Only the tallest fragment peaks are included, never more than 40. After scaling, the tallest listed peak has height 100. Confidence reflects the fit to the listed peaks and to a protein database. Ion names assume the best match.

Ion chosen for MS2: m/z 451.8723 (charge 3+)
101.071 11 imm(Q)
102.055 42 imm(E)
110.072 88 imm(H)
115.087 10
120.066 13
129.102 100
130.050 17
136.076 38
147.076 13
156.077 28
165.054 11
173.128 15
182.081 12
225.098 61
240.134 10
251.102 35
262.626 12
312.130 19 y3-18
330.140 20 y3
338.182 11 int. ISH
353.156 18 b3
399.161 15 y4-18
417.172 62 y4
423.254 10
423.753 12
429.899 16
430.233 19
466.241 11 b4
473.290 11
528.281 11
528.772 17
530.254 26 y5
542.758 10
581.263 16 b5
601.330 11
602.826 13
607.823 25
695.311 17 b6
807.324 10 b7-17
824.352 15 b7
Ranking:
1. SQHLDNEISHSS (confident, 98%)
Modifications: none; Chemical formula: C54H84N18O23; Calculated mass: 1352.5957 Da; Protein: Disks large homolog 4 (DLG4, P78352); Neutral mass: 1352.595 Da; Peptide ends: one end was not made by the enzyme; Residues the ladder does not order: S1-H3, H10-S12

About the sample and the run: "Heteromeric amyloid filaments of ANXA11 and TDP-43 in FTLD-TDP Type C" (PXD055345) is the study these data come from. This one is from Homo sapiens. Recorded for this sample: material: prefrontal cortex, sarkosyl-insoluble filament extract; clinical group: FTLD-TDP type C; extract: sarkosyl-insoluble, chymotrypsin digest; fraction: 1. Digestion of the proteins employed chymotrypsin. Instrument = Q Exactive Plus; fragmentation = HCD.